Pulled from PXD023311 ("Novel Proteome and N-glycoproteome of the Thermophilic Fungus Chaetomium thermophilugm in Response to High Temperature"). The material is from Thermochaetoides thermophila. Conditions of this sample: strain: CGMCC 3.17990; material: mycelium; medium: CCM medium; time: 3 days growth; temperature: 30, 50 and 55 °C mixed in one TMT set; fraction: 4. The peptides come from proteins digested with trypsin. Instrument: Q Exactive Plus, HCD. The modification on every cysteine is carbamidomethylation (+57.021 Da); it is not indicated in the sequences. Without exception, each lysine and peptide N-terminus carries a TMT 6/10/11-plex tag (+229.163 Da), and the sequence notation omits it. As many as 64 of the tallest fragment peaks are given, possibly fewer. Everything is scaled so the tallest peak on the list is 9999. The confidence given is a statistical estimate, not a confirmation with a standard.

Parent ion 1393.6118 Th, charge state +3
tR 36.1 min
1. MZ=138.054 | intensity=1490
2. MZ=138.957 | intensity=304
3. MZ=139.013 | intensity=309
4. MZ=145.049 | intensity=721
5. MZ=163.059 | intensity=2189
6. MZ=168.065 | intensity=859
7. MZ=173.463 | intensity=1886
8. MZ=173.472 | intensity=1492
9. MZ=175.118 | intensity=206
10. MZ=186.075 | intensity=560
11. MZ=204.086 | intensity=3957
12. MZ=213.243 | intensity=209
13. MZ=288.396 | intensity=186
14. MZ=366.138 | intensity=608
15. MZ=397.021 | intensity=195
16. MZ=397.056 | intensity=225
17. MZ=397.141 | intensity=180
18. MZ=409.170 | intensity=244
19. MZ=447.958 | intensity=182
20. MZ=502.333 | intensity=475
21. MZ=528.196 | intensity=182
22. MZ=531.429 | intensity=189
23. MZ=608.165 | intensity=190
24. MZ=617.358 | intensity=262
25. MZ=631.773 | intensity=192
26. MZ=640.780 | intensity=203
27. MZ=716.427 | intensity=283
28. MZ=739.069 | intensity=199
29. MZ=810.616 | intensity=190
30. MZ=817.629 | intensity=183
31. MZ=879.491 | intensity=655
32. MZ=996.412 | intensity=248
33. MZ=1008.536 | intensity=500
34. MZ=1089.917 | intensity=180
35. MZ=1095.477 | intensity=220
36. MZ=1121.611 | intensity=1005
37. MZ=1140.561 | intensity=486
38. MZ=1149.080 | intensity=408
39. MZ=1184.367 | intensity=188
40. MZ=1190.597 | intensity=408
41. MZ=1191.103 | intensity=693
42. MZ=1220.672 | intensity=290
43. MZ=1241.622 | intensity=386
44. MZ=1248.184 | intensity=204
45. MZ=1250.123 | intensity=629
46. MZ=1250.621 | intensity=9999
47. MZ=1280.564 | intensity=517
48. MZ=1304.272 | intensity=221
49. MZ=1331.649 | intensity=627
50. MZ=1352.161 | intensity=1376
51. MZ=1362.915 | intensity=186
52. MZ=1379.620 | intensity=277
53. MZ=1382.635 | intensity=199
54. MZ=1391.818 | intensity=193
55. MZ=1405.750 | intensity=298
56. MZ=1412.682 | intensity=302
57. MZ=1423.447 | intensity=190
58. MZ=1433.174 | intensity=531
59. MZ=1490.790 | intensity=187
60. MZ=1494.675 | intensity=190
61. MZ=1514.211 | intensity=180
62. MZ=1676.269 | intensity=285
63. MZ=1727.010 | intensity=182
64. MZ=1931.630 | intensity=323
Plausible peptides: {"NCSSDVNAVIEYVDTILR, glycosylated (about 1882 Da of glycan, composition uncertain)": "fairly high"}
Precursor neutral mass: 4177.814 Da
Peak labels:
1. MZ=138.054 | intensity=1490 | id=ox HexNAc fragment
2. MZ=138.957 | intensity=304 | id=unknown
3. MZ=139.013 | intensity=309 | id=unknown
4. MZ=145.049 | intensity=721 | id=unknown
5. MZ=163.059 | intensity=2189 | id=unknown
6. MZ=168.065 | intensity=859 | id=ox HexNAc-2H2O
7. MZ=173.463 | intensity=1886 | id=unknown
8. MZ=173.472 | intensity=1492 | id=unknown
9. MZ=175.118 | intensity=206 | id=y1
10. MZ=186.075 | intensity=560 | id=ox HexNAc-H2O
11. MZ=204.086 | intensity=3957 | id=ox HexNAc
12. MZ=213.243 | intensity=209 | id=unknown
13. MZ=288.396 | intensity=186 | id=unknown
14. MZ=366.138 | intensity=608 | id=ox HexHexNAc
15. MZ=397.021 | intensity=195 | id=unknown
16. MZ=397.056 | intensity=225 | id=unknown
17. MZ=397.141 | intensity=180 | id=unknown
18. MZ=409.170 | intensity=244 | id=unknown
19. MZ=447.958 | intensity=182 | id=unknown
20. MZ=502.333 | intensity=475 | id=y4
21. MZ=528.196 | intensity=182 | id=ox Hex2HexNAc
22. MZ=531.429 | intensity=189 | id=unknown
23. MZ=608.165 | intensity=190 | id=unknown
24. MZ=617.358 | intensity=262 | id=y5
25. MZ=631.773 | intensity=192 | id=unknown
26. MZ=640.780 | intensity=203 | id=unknown
27. MZ=716.427 | intensity=283 | id=y6
28. MZ=739.069 | intensity=199 | id=unknown
29. MZ=810.616 | intensity=190 | id=unknown
30. MZ=817.629 | intensity=183 | id=unknown
31. MZ=879.491 | intensity=655 | id=y7
32. MZ=996.412 | intensity=248 | id=unknown
33. MZ=1008.536 | intensity=500 | id=y8
34. MZ=1089.917 | intensity=180 | id=unknown
35. MZ=1095.477 | intensity=220 | id=unknown
36. MZ=1121.611 | intensity=1005 | id=y9
37. MZ=1140.561 | intensity=486 | id=unknown
38. MZ=1149.080 | intensity=408 | id=Y0(2+)
39. MZ=1184.367 | intensity=188 | id=unknown
40. MZ=1190.597 | intensity=408 | id=unknown
41. MZ=1191.103 | intensity=693 | id=unknown
42. MZ=1220.672 | intensity=290 | id=y10
43. MZ=1241.622 | intensity=386 | id=unknown
44. MZ=1248.184 | intensity=204 | id=unknown
45. MZ=1250.123 | intensity=629 | id=unknown
46. MZ=1250.621 | intensity=9999 | id=Y1(2+)
47. MZ=1280.564 | intensity=517 | id=unknown
48. MZ=1304.272 | intensity=221 | id=unknown
49. MZ=1331.649 | intensity=627 | id=unknown
50. MZ=1352.161 | intensity=1376 | id=Y2(2+)
51. MZ=1362.915 | intensity=186 | id=unknown
52. MZ=1379.620 | intensity=277 | id=unknown
53. MZ=1382.635 | intensity=199 | id=unknown
54. MZ=1391.818 | intensity=193 | id=unknown
55. MZ=1405.750 | intensity=298 | id=y12
56. MZ=1412.682 | intensity=302 | id=unknown
57. MZ=1423.447 | intensity=190 | id=unknown
58. MZ=1433.174 | intensity=531 | id=Y3(2+)
59. MZ=1490.790 | intensity=187 | id=unknown
60. MZ=1494.675 | intensity=190 | id=unknown
61. MZ=1514.211 | intensity=180 | id=Y4(2+)
62. MZ=1676.269 | intensity=285 | id=unknown
63. MZ=1727.010 | intensity=182 | id=unknown
64. MZ=1931.630 | intensity=323 | id=unknown